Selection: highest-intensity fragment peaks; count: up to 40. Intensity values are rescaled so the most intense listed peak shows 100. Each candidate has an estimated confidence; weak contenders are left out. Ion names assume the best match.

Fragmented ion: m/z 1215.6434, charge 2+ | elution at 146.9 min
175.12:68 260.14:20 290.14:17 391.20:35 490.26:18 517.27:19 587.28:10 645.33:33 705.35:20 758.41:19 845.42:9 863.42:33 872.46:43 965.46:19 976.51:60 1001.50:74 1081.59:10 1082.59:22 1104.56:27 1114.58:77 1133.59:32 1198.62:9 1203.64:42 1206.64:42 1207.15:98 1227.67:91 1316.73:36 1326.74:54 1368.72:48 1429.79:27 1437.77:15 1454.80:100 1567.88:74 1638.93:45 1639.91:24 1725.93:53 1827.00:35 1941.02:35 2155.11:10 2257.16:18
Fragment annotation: 175.12 -> y1; 290.14 -> y2; 517.27 -> y4; 645.33 -> y5; 758.41 -> y6; 872.46 -> y7; 1001.50 -> y8; 1114.58 -> y9; 1227.67 -> y10; 1326.74 -> y11; 1454.80 -> y12; 1567.88 -> y13; 1638.93 -> y14; 1725.93 -> y15; 1827.00 -> y16; 1941.02 -> y17; 2155.11 -> y19; 391.20 -> b3; 490.26 -> b4; 705.35 -> b6; 863.42 -> b8; 976.51 -> b9; 1104.56 -> b10; 1203.64 -> b11; 1316.73 -> b12; 1429.79 -> b13; 1437.77 -> y12-NH3; 587.28 -> b5-NH3; 845.42 -> b8-H2O; 1206.64 -> precursor-H2O^2+; 1207.15 -> precursor-NH3^2+
Sequence: KFDVNTSAIQVLIENIQNLDR (high)
Modifications: none | Monoisotopic mass: 2429.2914 Da | Mass error: -7.9 ppm | Share of listed intensity explained: 87% | Backbone bonds with an ion: 18 of 20 | From protein: Clathrin heavy chain (NEMVEDRAFT_v1g163153, A7RVC0) | Protein positions: 1075-1095 | Organism: Nematostella vectensis | Observed mass: 2429.272 Da

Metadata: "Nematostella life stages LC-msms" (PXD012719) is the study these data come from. The specimen is from Nematostella vectensis. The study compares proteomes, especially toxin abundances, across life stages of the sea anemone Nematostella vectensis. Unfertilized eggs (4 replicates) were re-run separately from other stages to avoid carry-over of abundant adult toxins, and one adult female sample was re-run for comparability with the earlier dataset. enzyme=trypsin. Fragmentation: HCD; instrument: Q Exactive.